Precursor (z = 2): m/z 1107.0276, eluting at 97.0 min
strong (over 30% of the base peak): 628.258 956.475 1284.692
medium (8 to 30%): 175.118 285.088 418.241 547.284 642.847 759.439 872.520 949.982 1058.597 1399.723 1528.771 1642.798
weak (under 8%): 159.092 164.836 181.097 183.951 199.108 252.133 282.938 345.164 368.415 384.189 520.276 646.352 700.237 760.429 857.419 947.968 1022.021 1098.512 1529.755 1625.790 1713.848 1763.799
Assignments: 175.118 is y1 +R, 418.241 is y3 +KD, 547.284 is y4 +E, 646.352 is y5 +V, 759.439 is y6 +L, 872.520 is y7 +I, 1058.597 is y8 +W, 1284.692 is y10 +PE, 642.847 is y10^2, 1399.723 is y11 +D, 1528.771 is y12 +E, 1642.798 is y13 +N, 1713.848 is y14 +A, 857.419 is y14^2, 956.475 is y16^2 +PT, 1625.790 is y13-NH3, 947.968 is y16-NH3^2, 1098.512 is precursor-NH3^2, 181.097 is internal PT-H2O, 199.108 is internal PT, 384.189 is internal PTAN, 628.258 is internal PTANED, 159.092 is imm W
Match: WDPTANEDPEWILVEKDR
Match confidence: confident, 99%
Close rivals: none
Modifications: none; Calculated monoisotopic mass: 2212.0437 Da; Precursor error: -1.4 ppm; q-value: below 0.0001; Protein's organism: Homo sapiens; Order taken from the database: W1-D2, P3-T4, P9-E10, K16-D17

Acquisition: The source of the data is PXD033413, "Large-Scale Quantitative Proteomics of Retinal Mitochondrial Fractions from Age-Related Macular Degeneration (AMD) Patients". The sample comes from Homo sapiens. Recorded for this sample: material: retinal pigment epithelium, organelle-enriched fraction; clinical group: early AMD (Minnesota Grading System stage 2). Digestion of the proteins employed trypsin. Instrument = Orbitrap Fusion Lumos.